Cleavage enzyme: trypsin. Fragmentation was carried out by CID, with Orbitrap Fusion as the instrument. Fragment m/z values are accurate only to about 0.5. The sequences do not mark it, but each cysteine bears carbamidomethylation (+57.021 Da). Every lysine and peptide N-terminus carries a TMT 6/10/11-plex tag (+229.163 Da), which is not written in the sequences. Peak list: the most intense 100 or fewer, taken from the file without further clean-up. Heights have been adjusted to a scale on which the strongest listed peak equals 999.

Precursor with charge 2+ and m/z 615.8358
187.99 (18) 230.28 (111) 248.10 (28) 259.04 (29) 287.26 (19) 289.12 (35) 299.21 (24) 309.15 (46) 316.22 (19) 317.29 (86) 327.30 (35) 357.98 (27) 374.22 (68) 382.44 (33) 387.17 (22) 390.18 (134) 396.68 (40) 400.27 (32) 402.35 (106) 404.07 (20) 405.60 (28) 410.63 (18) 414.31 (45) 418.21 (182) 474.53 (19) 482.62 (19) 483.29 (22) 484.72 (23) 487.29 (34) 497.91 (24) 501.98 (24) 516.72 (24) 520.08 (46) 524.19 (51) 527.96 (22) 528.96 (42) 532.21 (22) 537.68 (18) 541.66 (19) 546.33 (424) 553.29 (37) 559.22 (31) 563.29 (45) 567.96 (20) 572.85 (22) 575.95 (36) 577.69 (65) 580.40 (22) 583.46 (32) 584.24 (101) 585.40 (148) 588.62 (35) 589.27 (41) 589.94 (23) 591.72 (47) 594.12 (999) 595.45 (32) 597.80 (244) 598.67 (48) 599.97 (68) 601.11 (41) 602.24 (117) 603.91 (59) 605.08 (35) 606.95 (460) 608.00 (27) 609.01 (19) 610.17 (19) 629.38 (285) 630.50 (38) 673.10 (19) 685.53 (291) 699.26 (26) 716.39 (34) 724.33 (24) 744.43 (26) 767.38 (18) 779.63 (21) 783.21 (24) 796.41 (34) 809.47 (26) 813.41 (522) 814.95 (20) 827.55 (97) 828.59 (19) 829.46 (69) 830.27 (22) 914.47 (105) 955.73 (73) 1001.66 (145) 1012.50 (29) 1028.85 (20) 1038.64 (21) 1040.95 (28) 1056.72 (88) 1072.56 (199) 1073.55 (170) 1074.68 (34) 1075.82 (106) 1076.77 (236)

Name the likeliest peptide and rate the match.
STPNPTQTR
Confidence: 0.99

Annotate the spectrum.
317.29: b1 | 390.18: a2 | 400.27: b2-H2O | 418.21: b2 | 584.24: y5-H2O | 585.40: y5-NH3 | 602.24: y5 | 606.95: prec-H2O^2 | 629.38: b4 | 630.50: b4 M+1 | 716.39: y6 | 796.41: y7-NH3 | 809.47: b6-H2O | 813.41: y7 | 827.55: b6 | 828.59: b6 M+1 | 914.47: y8 | 1038.64: b8-H2O | 1056.72: b8

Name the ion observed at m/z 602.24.
Ion: y5. m/z: 602.24. Corresponds to the last 5 residues (PTQTR), charge 1+.